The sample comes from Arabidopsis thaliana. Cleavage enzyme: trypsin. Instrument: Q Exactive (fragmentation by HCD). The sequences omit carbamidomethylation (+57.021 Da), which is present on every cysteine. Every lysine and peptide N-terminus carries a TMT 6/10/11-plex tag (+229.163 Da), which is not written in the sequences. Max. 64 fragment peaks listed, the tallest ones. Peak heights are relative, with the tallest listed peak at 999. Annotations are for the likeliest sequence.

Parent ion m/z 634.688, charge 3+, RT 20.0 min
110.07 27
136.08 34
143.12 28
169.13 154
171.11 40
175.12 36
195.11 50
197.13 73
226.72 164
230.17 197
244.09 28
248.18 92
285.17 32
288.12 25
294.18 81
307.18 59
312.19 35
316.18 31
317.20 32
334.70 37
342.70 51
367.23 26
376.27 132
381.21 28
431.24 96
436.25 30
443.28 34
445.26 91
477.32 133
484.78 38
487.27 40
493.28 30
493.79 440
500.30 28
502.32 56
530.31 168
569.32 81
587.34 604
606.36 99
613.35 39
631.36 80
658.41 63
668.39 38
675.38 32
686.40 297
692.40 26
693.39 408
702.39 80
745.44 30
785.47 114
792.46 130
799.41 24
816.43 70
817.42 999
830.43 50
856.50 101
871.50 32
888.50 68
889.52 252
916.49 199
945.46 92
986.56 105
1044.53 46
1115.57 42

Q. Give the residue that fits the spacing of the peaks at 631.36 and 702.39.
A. The gap amounts to 71.03; the matching residue is alanine (A) at residue mass 71.04.

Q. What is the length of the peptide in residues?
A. 14 residues long.

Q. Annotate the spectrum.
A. y1 +K = 376.27; y2 +T = 477.32; y3 +E = 606.36; y4 +S = 693.39; y5 +V = 792.46; y6 +P = 889.52; y6(2+) = 445.26; y7 +P = 986.56; y7(2+) = 493.79; b1 +S = 317.20; b2 +N = 431.24; b3 +V = 530.31; b4 +T = 631.36; b5 +A = 702.39; b6 +D = 817.42; b7 +V = 916.49; y4-H2O = 675.38; y6-H2O = 871.50; y6-H2O(2+) = 436.25; y7-H2O(2+) = 484.78; b4-H2O = 613.35; b6-H2O = 799.41; a3 = 502.32; a7 = 888.50; int VP-CO = 169.13; int PP = 195.11; int VP = 197.13; int TAD = 288.12; int VPP = 294.18; int PPVS = 381.21; intact tag = 230.17

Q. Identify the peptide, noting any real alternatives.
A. SNVTADVPPVSETK (99%)

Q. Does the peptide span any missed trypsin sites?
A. Count: 0.

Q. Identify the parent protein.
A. Protein THYLAKOID FORMATION 1, chloroplastic (THF1, Q9SKT0), residues 58 to 71.

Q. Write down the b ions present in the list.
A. b1, b2, b3, b4, b5, b6 and b7.

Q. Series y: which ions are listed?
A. y1, y2, y3, y4, y5, y6 and y7.